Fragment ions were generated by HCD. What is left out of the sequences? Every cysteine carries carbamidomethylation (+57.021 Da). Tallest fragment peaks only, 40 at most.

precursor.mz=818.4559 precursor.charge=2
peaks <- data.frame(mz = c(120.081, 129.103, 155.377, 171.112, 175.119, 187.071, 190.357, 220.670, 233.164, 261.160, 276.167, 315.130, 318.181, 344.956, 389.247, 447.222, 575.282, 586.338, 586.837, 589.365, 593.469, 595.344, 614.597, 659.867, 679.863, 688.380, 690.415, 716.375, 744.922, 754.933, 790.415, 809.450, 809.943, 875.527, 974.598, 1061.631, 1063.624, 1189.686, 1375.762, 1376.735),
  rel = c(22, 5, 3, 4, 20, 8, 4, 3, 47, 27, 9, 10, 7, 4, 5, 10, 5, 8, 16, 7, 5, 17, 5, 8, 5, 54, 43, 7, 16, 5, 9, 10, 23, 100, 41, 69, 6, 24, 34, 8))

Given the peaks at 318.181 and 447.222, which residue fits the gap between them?
The gap equals 129.041 and corresponds to glutamate (E), which has a residue mass of 129.043.

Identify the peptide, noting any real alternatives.
FLGEQSVGKTSLITR
Probability correct: 99%

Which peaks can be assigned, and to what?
{"120.081": "imm. F", "171.112": "int(LG)", "175.119": "y1", "187.071": "int(GE)", "233.164": "a2", "261.160": "b2", "276.167": "y2", "315.130": "int(GEQ)", "318.181": "b3", "389.247": "y3", "447.222": "b4", "575.282": "b5", "586.338": "y11-H2O^2", "586.837": "y11-NH3^2", "589.365": "y5", "595.344": "y11^2", "659.867": "y12^2", "679.863": "y13-NH3^2", "688.380": "y13^2", "690.415": "y6", "744.922": "y14^2", "809.450": "p-H2O^2", "809.943": "p-NH3^2", "875.527": "y8", "974.598": "y9", "1061.631": "y10", "1189.686": "y11", "1375.762": "y13"}

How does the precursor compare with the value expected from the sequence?
The theoretical value, m/z 818.4569, yields a relative error of -1.2 ppm.